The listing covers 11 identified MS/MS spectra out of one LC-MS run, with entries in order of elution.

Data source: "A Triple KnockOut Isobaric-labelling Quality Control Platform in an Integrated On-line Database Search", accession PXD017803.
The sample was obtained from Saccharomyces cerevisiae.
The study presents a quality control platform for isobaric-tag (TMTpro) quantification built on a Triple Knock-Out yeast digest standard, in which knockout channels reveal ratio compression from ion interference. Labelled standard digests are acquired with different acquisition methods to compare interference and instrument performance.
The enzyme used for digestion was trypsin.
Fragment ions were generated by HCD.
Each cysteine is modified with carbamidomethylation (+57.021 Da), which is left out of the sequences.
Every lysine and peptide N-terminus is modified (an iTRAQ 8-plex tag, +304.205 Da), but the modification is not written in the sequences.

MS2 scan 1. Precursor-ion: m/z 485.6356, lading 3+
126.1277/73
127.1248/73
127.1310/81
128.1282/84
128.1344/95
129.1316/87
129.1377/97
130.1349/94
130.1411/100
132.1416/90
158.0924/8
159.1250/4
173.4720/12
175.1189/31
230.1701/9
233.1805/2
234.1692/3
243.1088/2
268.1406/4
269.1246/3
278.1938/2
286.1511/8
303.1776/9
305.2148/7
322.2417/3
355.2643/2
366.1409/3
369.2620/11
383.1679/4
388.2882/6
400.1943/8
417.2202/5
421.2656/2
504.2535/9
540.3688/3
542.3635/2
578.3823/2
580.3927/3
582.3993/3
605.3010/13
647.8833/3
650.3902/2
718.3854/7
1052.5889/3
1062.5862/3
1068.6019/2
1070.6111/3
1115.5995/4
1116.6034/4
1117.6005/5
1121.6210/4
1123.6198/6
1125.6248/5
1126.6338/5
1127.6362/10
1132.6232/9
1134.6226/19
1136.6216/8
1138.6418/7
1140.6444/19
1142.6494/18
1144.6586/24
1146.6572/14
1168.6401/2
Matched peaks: y_1 (175.1189) | y_2 (303.1776) | y_3 (417.2202) | y_4 (504.2535) | y_5 (605.3010) | y_6 (718.3854) | b_1^2+ (369.2620) | y_1-NH3 (158.0924) | y_2-NH3 (286.1511) | y_3-NH3 (400.1943) | intact tag (305.2148)
Candidate peptides:
#1 KITSNQR 0.90
Mods: only the fixed ones
Chemical formula: C48[13C]14H111N19[15N]2O18
Precursor mass error: +1.6 ppm
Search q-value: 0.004
Species: Saccharomyces cerevisiae
Neutral mass: 1453.885 Da

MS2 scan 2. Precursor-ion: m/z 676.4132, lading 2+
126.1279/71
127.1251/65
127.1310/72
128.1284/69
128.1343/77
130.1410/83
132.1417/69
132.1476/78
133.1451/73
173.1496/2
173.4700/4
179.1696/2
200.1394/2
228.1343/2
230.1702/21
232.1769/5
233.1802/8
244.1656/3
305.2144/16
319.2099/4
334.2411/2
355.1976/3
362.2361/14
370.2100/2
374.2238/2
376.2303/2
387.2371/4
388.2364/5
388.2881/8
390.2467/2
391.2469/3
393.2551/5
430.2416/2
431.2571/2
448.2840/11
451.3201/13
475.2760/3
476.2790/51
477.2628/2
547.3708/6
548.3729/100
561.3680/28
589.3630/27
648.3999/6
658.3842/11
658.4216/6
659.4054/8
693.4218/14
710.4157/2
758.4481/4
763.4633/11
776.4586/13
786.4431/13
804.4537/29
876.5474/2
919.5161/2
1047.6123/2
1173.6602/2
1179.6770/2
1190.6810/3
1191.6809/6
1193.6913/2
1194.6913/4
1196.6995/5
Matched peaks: y_1 (451.3201) | y_2 (548.3729) | y_4 (763.4633) | y_5 (876.5474) | b_1 (362.2361) | b_2 (476.2790) | b_3 (589.3630) | b_5 (804.4537) | y_3-H2O (658.4216) | y_3-NH3 (659.4054) | b_4-H2O (658.3842) | b_5-H2O (786.4431) | a_1 (334.2411) | a_2 (448.2840) | a_3 (561.3680) | a_5 (776.4586) | intact tag (305.2144)
Candidate peptides:
#1 GNISQPK 0.99
Mods: only the fixed ones
Chemical formula: C45[13C]14H102N16[15N]2O17
Precursor mass error: +2.8 ppm
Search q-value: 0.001
Species: Saccharomyces cerevisiae
Neutral mass: 1350.812 Da

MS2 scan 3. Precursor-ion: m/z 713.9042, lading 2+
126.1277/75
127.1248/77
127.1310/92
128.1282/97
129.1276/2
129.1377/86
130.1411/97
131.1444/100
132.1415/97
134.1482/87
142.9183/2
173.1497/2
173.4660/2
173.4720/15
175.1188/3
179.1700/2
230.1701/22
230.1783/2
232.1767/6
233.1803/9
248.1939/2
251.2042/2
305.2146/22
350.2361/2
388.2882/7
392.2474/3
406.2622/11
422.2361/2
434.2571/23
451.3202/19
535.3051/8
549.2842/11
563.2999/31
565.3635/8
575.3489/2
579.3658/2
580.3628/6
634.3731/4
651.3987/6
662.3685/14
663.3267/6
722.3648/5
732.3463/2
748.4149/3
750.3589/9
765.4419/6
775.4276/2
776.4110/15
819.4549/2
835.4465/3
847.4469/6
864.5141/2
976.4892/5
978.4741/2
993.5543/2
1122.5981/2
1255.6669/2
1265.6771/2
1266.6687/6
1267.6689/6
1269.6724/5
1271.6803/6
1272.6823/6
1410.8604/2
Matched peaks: y_1 (451.3202) | y_2 (580.3628) | y_3 (651.3987) | y_4 (765.4419) | y_5 (864.5141) | y_6 (993.5543) | b_1 (434.2571) | b_2 (563.2999) | b_3 (662.3685) | b_4 (776.4110) | b_5 (847.4469) | b_6 (976.4892) | y_4-NH3 (748.4149) | a_1 (406.2622) | a_2 (535.3051) | a_3 (634.3731) | a_5 (819.4549) | intact tag (305.2146)
Candidate peptides:
#1 EEVNAEK 0.90
Mods: only the fixed ones
Chemical formula: C47[13C]14H103N15[15N]2O21
Precursor mass error: +1.0 ppm
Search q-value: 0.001
Species: Saccharomyces cerevisiae
Neutral mass: 1425.794 Da

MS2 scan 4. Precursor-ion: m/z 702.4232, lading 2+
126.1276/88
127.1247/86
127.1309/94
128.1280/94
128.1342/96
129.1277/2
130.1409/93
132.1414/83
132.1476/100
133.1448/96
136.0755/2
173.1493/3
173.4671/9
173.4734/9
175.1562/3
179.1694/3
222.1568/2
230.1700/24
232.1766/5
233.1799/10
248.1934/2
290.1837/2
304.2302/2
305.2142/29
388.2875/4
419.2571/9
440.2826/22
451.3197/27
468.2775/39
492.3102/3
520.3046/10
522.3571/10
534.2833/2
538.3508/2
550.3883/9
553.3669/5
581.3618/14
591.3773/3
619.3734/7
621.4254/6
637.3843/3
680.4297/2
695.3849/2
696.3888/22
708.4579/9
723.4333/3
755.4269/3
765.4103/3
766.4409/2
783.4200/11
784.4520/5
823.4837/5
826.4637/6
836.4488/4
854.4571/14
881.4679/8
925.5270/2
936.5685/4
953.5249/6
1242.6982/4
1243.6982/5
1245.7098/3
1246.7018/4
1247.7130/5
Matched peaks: y_1 (451.3197) | y_2 (550.3883) | y_3 (621.4254) | y_4 (708.4579) | y_5 (823.4837) | y_6 (936.5685) | b_1 (468.2775) | b_2 (581.3618) | b_3 (696.3888) | b_4 (783.4200) | b_5 (854.4571) | b_6 (953.5249) | b_4-H2O (765.4103) | b_5-H2O (836.4488) | a_1 (440.2826) | a_2 (553.3669) | a_4 (755.4269) | a_5 (826.4637) | a_6 (925.5270) | imm(Y) (136.0755) | intact tag (305.2142)
Candidate peptides:
#1 YIDSAVK 0.99
Mods: only the fixed ones
Chemical formula: C50[13C]14H106N14[15N]2O18
Precursor mass error: +2.6 ppm
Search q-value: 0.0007
Species: Saccharomyces cerevisiae
Neutral mass: 1402.832 Da

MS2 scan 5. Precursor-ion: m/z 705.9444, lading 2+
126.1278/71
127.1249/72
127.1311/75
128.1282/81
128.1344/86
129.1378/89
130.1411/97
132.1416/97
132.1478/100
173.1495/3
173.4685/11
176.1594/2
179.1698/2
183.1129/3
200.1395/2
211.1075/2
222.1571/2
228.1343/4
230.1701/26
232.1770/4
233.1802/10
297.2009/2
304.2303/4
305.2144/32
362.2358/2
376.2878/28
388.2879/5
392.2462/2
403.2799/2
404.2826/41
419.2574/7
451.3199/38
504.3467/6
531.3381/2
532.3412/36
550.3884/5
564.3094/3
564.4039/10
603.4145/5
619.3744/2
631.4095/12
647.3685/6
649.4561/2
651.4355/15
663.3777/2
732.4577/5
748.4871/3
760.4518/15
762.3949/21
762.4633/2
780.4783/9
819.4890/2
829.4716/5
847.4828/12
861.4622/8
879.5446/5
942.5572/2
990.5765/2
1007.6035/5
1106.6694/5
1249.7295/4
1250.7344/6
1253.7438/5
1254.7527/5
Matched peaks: y_1 (451.3199) | y_2 (564.4039) | y_3 (651.4355) | y_4 (780.4783) | y_5 (879.5446) | y_6 (1007.6035) | b_1 (404.2826) | b_2 (532.3412) | b_3 (631.4095) | b_4 (760.4518) | b_5 (847.4828) | y_4-H2O (762.4633) | y_6-NH3 (990.5765) | b_5-H2O (829.4716) | b_6-H2O (942.5572) | a_1 (376.2878) | a_2 (504.3467) | a_3 (603.4145) | a_4 (732.4577) | a_5 (819.4890) | intact tag (305.2144)
Candidate peptides:
#1 VQVESLK 0.99
Mods: only the fixed ones
Chemical formula: C49[13C]14H111N15[15N]2O18
Precursor mass error: +2.8 ppm
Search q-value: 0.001
Species: Saccharomyces cerevisiae
Neutral mass: 1409.874 Da

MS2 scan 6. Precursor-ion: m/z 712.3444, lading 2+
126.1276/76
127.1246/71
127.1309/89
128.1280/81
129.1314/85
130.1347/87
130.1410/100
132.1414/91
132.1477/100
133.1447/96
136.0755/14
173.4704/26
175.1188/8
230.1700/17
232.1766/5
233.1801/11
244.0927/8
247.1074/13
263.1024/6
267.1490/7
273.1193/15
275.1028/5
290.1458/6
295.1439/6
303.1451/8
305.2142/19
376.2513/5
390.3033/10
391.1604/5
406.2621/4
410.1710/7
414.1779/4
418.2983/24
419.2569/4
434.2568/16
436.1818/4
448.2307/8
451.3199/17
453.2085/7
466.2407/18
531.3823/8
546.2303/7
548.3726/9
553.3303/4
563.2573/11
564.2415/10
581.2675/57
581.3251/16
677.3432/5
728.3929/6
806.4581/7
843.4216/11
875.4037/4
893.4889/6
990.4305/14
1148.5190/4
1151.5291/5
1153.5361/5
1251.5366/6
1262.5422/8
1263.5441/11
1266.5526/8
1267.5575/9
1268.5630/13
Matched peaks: y_2 (290.1458) | y_3 (453.2085) | y_4 (581.2675) | y_7 (990.4305) | b_1 (434.2568) | b_2 (581.3251) | b_3 (728.3929) | b_4 (843.4216) | y_2-NH3 (273.1193) | y_3-NH3 (436.1818) | y_4-H2O (563.2573) | y_4-NH3 (564.2415) | a_1 (406.2621) | a_2 (553.3303) | imm(Y) (136.0755) | intact tag (305.2142)
Candidate peptides:
#1 EFFDQYRD 0.90
Mods: only the fixed ones
Chemical formula: C58[13C]7H90N15[15N]O20
Precursor mass error: +1.4 ppm
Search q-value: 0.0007
Species: Saccharomyces cerevisiae
Neutral mass: 1422.674 Da

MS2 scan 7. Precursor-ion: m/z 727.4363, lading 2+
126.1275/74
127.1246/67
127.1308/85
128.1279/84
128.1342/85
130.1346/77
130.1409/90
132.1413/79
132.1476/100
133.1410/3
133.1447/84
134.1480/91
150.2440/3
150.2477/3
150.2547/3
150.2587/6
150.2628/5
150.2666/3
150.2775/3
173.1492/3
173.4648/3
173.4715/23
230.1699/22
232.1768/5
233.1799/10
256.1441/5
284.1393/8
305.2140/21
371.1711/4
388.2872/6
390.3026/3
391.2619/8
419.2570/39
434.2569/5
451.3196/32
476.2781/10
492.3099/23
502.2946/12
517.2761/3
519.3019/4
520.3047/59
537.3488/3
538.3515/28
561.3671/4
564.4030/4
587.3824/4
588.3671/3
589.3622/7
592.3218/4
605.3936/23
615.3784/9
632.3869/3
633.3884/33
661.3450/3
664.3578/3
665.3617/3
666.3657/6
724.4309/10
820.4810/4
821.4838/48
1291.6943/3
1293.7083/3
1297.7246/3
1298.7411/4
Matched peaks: y_1 (451.3196) | y_2 (538.3515) | y_3 (724.4309) | y_4 (821.4838) | b_1 (419.2570) | b_2 (520.3047) | b_3 (633.3884) | b_2-H2O (502.2946) | b_3-H2O (615.3784) | a_1 (391.2619) | a_2 (492.3099) | a_3 (605.3936) | int(PWS) (371.1711) | intact tag (305.2140)
Candidate peptides:
#1 NTLPWSK 0.99
Mods: only the fixed ones
Chemical formula: C53[13C]14H108N16[15N]2O17
Precursor mass error: +2.1 ppm
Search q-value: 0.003
Species: Saccharomyces cerevisiae
Neutral mass: 1452.858 Da

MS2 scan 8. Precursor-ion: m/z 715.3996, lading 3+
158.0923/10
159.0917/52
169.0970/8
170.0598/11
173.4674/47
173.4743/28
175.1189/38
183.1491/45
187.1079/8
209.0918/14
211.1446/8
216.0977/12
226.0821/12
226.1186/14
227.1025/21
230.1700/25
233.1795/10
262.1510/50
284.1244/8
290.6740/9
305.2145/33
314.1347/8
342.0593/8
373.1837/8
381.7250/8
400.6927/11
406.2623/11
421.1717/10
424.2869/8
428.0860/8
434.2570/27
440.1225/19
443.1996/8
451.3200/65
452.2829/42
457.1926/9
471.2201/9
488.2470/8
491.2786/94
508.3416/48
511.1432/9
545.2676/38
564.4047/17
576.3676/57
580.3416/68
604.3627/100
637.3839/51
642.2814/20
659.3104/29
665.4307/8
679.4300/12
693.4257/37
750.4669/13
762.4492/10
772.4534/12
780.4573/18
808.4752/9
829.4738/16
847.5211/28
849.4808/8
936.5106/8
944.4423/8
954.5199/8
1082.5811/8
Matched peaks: y_1 (451.3200) | y_2 (508.3416) | y_3 (637.3839) | y_4 (750.4669) | y_5 (847.5211) | b_1 (452.2829) | b_2 (580.3416) | b_3 (693.4257) | b_4 (780.4573) | b_6 (954.5199) | b_7 (1082.5811) | b_4-H2O (762.4492) | b_5-H2O (849.4808) | b_6-H2O (936.5106) | a_1 (424.2869) | a_3 (665.4307) | intact tag (305.2145)
Candidate peptides:
#1 FQLSSSQNTPIEGK 0.99
Mods: only the fixed ones
Chemical formula: C80[13C]14H154N24[15N]2O30
Precursor mass error: +1.6 ppm
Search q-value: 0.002
Species: Saccharomyces cerevisiae
Neutral mass: 2143.177 Da

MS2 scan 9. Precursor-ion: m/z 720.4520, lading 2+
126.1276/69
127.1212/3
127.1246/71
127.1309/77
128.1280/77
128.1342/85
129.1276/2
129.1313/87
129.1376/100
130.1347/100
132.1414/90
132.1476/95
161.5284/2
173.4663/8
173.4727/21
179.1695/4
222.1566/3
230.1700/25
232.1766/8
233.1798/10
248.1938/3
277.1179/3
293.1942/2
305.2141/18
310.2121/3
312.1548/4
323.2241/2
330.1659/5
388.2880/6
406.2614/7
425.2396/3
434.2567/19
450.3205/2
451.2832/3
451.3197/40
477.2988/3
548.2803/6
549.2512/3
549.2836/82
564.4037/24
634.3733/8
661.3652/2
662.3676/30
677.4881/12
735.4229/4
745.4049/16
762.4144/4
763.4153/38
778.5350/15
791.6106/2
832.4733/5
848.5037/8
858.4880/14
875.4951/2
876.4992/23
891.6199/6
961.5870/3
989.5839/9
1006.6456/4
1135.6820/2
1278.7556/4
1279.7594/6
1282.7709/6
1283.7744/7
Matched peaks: y_1 (451.3197) | y_2 (564.4037) | y_3 (677.4881) | y_4 (778.5350) | y_5 (891.6199) | y_6 (1006.6456) | b_1 (434.2567) | b_2 (549.2836) | b_3 (662.3676) | b_4 (763.4153) | b_5 (876.4992) | b_6 (989.5839) | b_4-H2O (745.4049) | b_5-H2O (858.4880) | a_1 (406.2614) | a_3 (634.3733) | a_4 (735.4229) | a_5 (848.5037) | a_6 (961.5870) | int(DIT-H2O) (312.1548) | int(DIT) (330.1659) | intact tag (305.2141)
Candidate peptides:
#1 EDITLLK 0.99
Mods: only the fixed ones
Chemical formula: C51[13C]14H114N14[15N]2O19
Precursor mass error: +2.6 ppm
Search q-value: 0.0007
Species: Saccharomyces cerevisiae
Neutral mass: 1438.889 Da

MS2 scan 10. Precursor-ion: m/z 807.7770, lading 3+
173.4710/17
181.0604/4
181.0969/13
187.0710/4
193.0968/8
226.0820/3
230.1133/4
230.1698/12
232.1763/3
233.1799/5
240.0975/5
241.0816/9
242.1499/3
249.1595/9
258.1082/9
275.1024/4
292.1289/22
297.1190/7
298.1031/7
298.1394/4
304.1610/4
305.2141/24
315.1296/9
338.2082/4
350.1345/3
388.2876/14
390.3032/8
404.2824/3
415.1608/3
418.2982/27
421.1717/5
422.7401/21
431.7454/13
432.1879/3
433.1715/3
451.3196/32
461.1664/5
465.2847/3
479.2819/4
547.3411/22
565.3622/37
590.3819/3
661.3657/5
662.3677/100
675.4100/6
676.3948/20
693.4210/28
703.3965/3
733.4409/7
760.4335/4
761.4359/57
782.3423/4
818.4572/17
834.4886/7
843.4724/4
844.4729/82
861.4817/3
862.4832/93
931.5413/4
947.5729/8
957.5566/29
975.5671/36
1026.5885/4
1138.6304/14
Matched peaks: y_1 (451.3196) | y_2 (565.3622) | y_3 (693.4210) | y_6 (1026.5885) | b_1 (418.2982) | b_2 (547.3411) | b_3 (662.3677) | b_4 (761.4359) | b_5 (862.4832) | b_6 (975.5671) | b_7 (1138.6304) | y_3-H2O (675.4100) | y_3-NH3 (676.3948) | b_5-H2O (844.4729) | b_6-H2O (957.5566) | a_1 (390.3032) | a_4 (733.4409) | a_5 (834.4886) | a_6 (947.5729) | int(EG) (187.0710) | int(QE-CO) (230.1133) | int(QE-H2O) (240.0975) | int(IQ) (242.1499) | int(QE) (258.1082) | int(YQ) (292.1289) | int(QEG-H2O) (297.1190) | int(QEG) (315.1296) | int(EGY) (350.1345) | int(YQE) (421.1717) | intact tag (305.2141)
Candidate peptides:
#1 LEDVTIYQEGYIQNK 0.99
Mods: only the fixed ones
Chemical formula: C95[13C]14H173N25[15N]2O34
Precursor mass error: +1.8 ppm
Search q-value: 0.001
Species: Saccharomyces cerevisiae
Neutral mass: 2420.309 Da

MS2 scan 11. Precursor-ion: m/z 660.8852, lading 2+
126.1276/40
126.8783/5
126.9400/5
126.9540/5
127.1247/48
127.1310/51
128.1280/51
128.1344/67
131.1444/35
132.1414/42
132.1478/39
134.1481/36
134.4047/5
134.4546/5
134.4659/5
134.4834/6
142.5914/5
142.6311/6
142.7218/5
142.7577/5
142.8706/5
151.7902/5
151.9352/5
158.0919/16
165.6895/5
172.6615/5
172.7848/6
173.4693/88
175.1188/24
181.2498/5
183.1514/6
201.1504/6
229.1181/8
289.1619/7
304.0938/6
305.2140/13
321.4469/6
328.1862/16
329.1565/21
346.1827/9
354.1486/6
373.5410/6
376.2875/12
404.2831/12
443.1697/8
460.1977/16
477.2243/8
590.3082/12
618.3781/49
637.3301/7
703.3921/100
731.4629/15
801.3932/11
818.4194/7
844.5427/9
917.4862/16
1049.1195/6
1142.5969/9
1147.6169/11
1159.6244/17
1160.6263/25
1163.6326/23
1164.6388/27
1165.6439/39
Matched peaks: y_1 (175.1188) | y_3 (289.1619) | y_4 (346.1827) | y_5 (477.2243) | y_6 (590.3082) | y_7 (703.3921) | y_8 (818.4194) | y_9 (917.4862) | b_1 (404.2831) | b_3 (618.3781) | b_4 (731.4629) | b_5 (844.5427) | y_1-NH3 (158.0919) | y_4-NH3 (329.1565) | y_5-NH3 (460.1977) | y_8-NH3 (801.3932) | a_1 (376.2875) | int(VDL) (328.1862) | intact tag (305.2140)
Candidate peptides:
#1 VVDLLMGGGR 0.99
Mods: only the fixed ones
Chemical formula: C50[13C]7H101N16[15N]O16S
Precursor mass error: +1.5 ppm
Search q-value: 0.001
Species: Saccharomyces cerevisiae
Neutral mass: 1319.756 Da